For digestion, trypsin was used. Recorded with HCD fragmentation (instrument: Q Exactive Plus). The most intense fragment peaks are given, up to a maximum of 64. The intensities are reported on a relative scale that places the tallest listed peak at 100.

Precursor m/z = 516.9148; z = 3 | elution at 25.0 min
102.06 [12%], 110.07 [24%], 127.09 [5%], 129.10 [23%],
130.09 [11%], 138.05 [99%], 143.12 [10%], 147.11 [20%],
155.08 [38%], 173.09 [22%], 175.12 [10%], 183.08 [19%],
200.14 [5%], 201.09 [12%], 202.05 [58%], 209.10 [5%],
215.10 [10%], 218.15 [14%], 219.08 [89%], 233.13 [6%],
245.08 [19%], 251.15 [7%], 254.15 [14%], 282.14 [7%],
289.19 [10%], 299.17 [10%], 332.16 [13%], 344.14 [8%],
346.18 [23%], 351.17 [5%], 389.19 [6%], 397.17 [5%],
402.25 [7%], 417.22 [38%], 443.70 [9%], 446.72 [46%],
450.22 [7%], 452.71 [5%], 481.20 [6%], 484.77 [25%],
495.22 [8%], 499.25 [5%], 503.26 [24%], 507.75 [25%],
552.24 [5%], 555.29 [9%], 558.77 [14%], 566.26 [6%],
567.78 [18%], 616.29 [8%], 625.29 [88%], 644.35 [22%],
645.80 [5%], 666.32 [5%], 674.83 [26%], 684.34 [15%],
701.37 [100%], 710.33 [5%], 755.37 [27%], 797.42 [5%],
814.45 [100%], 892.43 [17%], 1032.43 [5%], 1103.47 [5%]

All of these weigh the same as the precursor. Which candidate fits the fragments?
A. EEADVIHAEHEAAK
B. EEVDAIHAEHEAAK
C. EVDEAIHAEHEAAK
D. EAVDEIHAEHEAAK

D - EAVDEIHAEHEAAK. b and y ions matched to peaks: 10 for A, 10 for B, 11 for C and 14 for D.

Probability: 0.99
Marked peaks: 102.06 a1, 110.07 imm(H), 129.10 y1-H2O, 130.09 y1-NH3, 147.11 y1, 173.09 a2, 183.08 b2-H2O, 200.14 y2-H2O, 201.09 b2, 218.15 y2, 282.14 b3-H2O, 289.19 y3, 344.14 int. VDE, 397.17 b4-H2O, 446.72 y8++, 450.22 y12+++, 495.22 int. DEIH, 503.26 y9++, 555.29 y5, 558.77 y10-H2O++, 566.26 b10++, 567.78 y10++, 616.29 y11-H2O++, 625.29 y11++, 666.32 y6-H2O, 674.83 y12++, 684.34 y6, 755.37 y7, 892.43 y8